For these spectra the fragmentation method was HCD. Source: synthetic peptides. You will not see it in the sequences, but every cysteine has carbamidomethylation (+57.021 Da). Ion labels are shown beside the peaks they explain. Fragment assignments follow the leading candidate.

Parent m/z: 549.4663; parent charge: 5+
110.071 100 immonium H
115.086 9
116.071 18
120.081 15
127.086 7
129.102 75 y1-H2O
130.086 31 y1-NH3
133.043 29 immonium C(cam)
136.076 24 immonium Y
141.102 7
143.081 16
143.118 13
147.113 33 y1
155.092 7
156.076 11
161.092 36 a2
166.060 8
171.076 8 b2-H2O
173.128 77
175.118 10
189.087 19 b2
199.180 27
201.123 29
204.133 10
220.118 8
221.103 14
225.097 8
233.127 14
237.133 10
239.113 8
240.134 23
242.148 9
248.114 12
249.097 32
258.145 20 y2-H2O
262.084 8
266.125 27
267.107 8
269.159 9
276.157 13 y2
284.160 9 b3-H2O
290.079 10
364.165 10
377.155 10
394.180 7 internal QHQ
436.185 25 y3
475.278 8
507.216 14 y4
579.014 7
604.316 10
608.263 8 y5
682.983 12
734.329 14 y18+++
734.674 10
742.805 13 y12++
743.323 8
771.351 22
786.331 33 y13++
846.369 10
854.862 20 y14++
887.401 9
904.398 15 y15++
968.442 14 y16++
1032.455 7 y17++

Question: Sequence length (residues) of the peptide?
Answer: 23 residues.

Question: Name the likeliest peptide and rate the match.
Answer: TSLIQHQKVHSGERPYNCTACEK [0.99]

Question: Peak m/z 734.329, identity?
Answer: The peak at m/z 734.329 is assigned to y18+++, which represents the last 18 residues (HQKVHSGERPYNCTACEK), charge 3+.

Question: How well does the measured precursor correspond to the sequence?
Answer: The error is -0.5 ppm, given a calculated m/z of 549.4666.

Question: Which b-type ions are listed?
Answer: b2.